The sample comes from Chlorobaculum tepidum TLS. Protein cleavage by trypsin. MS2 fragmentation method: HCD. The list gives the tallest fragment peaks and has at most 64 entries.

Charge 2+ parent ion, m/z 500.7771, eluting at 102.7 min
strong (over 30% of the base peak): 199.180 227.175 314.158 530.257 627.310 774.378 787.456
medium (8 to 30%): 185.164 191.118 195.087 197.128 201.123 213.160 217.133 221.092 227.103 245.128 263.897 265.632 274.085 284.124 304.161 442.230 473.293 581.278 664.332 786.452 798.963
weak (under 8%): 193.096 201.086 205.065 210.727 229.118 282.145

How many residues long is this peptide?
Number of residues: 8.

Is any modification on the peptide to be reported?
No modification to report.

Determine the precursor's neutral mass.
Neutral mass = 2 × (m/z − 1.00728) = 999.540 Da.

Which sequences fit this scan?
- LLFPPEER (prob. 99%)

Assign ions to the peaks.
- a2, 199.180
- int FP-CO, 217.133
- int PE, 227.103
- b2, 227.175
- int FP, 245.128
- y4^2, 265.632
- y2, 304.161
- y5^2, 314.158
- y4, 530.257
- y5, 627.310
- y6, 774.378

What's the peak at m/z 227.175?
The signal at m/z 227.175 corresponds to b2, namely the first 2 residues (LL), charge 1+.

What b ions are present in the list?
b2.

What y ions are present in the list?
y2, y4, y5 and y6.

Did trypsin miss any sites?
No site was missed.